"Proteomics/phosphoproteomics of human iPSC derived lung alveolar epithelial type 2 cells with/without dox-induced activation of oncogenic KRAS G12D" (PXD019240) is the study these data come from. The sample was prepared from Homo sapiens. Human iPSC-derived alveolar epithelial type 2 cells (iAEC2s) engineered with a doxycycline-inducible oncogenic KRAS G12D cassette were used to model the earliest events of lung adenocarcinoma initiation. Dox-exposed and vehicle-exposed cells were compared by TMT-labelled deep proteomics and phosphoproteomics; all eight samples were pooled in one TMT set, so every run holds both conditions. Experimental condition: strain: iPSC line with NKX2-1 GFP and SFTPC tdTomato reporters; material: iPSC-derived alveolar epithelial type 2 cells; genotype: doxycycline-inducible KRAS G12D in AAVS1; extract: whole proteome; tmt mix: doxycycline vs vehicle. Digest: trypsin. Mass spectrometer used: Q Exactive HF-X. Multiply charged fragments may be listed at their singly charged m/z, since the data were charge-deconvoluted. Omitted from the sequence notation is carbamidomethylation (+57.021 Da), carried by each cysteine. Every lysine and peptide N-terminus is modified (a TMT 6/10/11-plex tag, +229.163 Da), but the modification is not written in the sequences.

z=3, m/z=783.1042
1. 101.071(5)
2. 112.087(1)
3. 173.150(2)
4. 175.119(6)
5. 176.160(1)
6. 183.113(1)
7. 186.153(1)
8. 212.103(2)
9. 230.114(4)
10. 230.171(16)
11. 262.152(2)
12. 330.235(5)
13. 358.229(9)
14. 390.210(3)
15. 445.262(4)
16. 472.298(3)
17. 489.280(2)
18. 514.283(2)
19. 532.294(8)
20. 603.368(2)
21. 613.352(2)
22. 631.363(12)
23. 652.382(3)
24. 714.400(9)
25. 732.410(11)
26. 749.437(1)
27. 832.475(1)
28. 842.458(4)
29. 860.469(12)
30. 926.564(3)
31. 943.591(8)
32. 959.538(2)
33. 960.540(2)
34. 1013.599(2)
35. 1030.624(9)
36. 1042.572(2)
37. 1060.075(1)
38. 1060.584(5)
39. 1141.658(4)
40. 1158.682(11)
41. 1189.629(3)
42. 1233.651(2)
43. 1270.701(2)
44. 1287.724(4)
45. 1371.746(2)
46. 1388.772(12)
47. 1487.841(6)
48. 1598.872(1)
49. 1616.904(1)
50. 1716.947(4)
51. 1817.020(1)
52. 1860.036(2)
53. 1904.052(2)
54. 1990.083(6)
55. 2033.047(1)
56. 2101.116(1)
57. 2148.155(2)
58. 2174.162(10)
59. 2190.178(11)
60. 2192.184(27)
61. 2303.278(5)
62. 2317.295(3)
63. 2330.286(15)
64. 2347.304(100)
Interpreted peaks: 175.119 y1, 262.152 y2, 390.210 y3, 489.280 y4, 943.591 y6, 472.298 y6++, 1030.624 y7, 1158.682 y8, 1287.724 y9, 1388.772 y10, 1487.841 y11, 1716.947 y13, 1990.083 y16, 358.229 b1, 445.262 b2, 532.294 b3, 631.363 b4, 732.410 b5, 860.469 b6, 959.538 b7, 1060.584 b8, 1189.629 b9, 926.564 y6-NH3, 1013.599 y7-NH3, 1141.658 y8-NH3, 1270.701 y9-NH3, 1371.746 y10-NH3, 1598.872 y12-NH3, 514.283 b3-H2O, 613.352 b4-H2O, 714.400 b5-H2O, 842.458 b6-H2O, 1042.572 b8-H2O, 330.235 a1, 603.368 a4, 832.475 a6, 2347.304 p, 212.103 internal TQ-H2O, 230.114 internal TQ, 101.071 imm. Q, 112.087 imm. R-NH3, 230.171 intact tag, 960.540 b7 M+1
Interpretation: QSSVTQVTEQSPKVQSR
Match confidence: confident
Other candidates: none
Elemental formula: C93[13C]8H173N27[15N]2O34; Backbone bonds with an ion: 15 of 16; Source protein: Zinc finger protein 638 (ZNF638, Q14966); Position in protein: 118-134; Protein's organism: Homo sapiens; Measured neutral mass: 2346.291 Da; Stretches of unproven order: P12-K13